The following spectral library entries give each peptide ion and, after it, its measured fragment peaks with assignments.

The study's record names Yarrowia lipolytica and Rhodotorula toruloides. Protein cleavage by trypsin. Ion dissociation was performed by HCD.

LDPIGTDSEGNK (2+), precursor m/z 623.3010
110.070 47
129.101 27 y(1)-H2O
130.085 13 y(1)-NH3
136.075 13
147.112 23 y(1)
181.107 21
183.112 21
183.148 179 internal PI-CO
201.122 37 a(2)
209.102 72
211.143 78 internal PI
229.117 49 b(2)
260.195 25
268.164 11 internal PIG
318.176 27 y(3)
326.170 51 b(3)
411.259 16
460.720 10 y(9)++
484.238 19 internal PIGTD
496.275 13 b(5)
500.240 75 y(10)-H2O++
509.245 999 y(10)++
534.251 34 y(5)
552.301 13
566.759 39 y(11)++
613.811 28
614.304 11
649.279 29 y(6)
693.330 27
750.326 43 y(7)
779.429 12
789.337 25 y(8)-H2O
807.346 490 y(8)
856.391 12
920.430 112 y(9)
985.435 44
999.472 12 y(10)-H2O
1017.482 170 y(10)
1036.529 78
1098.521 14
1107.565 40
1132.510 19 y(11)
Match confidence: confident

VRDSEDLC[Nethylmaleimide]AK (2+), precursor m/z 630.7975
110.070 68
120.080 175
129.101 379 y(1)-H2O
130.085 185 y(1)-NH3
147.112 434 y(1)
175.117 50
178.318 76
185.128 47
191.117 118
200.139 54 y(2)-H2O
201.068 268
204.133 65
218.149 372 y(2)
219.112 121
239.149 84 b(2)-NH3
256.176 83 b(2)
274.186 63
283.110 75
303.202 70
314.169 62
333.176 57
348.159 49
371.198 150 b(3)
385.205 57
418.228 75
446.205 245 y(3)
460.267 61
473.514 50
484.276 92
521.212 50
551.280 148
552.307 98
559.291 473 y(4)
587.274 111 b(5)
592.255 94
598.267 125
604.306 55
612.301 121
621.331 315
621.799 67 precursor-H2O++
622.282 135 precursor-NH3++
674.315 72 y(5)
693.306 115
702.304 999 b(6)
764.343 140
765.345 146
805.493 47
815.389 576 b(7)
835.374 84
884.407 321
890.393 98 y(7)
912.376 87
948.414 49
949.419 109
1005.420 143 y(8)
1015.444 156 a(8)
1041.426 74
1043.444 478 b(8)
1086.489 365 a(9)
1112.473 98
1114.480 488 b(9)
1122.464 66
1131.512 54
1132.489 183
Match confidence: confident

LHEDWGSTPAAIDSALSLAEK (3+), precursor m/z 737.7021
120.080 209
129.101 130 y(1)-H2O
136.075 173
147.112 171 y(1)
159.112 381
169.096 217 internal PA
178.317 586
187.107 233
199.180 105
201.087 127 internal AE
240.133 206 internal PAA
244.166 145
258.143 123 y(2)-H2O
284.158 122
444.192 211
446.190 205
460.280 115 y(4)
510.327 127
529.743 104
547.306 167 y(5)
547.744 99 b(10)++
565.261 200
574.258 136 b(11)-H2O++
583.268 289 b(11)++
590.230 211
620.745 120
638.390 114
643.353 560 y(13)++
660.391 288 y(6)
678.310 170
693.303 114
693.805 253
715.283 111
719.333 252
728.342 283
807.354 337 b(7)-H2O
818.461 463 y(8)
825.364 111 b(7)
878.426 126
888.472 98
890.372 120
908.386 286 b(8)-H2O
926.399 412 b(8)
933.490 999 y(9)
975.456 334
982.433 125
993.468 189
1046.563 310 y(10)
1086.580 132
1087.573 258
1088.529 113
1094.494 164 b(10)
1117.606 183 y(11)
1122.492 143
1165.523 443 b(11)
1188.642 131 y(12)
1213.612 173
1215.640 117
1216.610 208
1285.693 210 y(13)
1286.643 159
1287.653 457
1594.531 102
1945.763 121
Match confidence: confident